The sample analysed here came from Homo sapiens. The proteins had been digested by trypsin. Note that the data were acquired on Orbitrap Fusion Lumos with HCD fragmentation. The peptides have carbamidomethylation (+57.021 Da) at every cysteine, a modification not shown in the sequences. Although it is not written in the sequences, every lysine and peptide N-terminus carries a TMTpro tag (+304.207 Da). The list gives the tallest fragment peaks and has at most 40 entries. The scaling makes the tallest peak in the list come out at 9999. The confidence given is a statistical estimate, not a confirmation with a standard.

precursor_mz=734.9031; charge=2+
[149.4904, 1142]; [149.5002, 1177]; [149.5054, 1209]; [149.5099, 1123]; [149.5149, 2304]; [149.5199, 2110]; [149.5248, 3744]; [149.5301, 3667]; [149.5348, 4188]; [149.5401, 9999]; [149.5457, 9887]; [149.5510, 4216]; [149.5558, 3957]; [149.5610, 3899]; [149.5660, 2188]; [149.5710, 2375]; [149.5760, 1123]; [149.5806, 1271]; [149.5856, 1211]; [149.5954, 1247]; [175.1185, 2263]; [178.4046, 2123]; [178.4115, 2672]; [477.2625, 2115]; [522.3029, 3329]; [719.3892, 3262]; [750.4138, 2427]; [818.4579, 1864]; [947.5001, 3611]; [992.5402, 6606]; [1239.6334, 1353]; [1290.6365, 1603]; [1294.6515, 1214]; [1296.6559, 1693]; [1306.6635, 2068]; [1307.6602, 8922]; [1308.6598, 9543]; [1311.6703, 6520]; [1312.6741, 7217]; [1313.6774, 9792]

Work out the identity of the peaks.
{"y1": 175.1185, "y4": 522.3029, "y6": 750.4138, "y8": 992.5402, "b2": 477.2625, "b4": 719.3892, "b5": 818.4579, "b6": 947.5001}

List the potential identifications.
GDLEVELSFR
Chance of being right: 0.99

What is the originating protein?
Vinexin (SORBS3, O60504), residues 467 to 476.

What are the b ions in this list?
b2, b4, b5 and b6.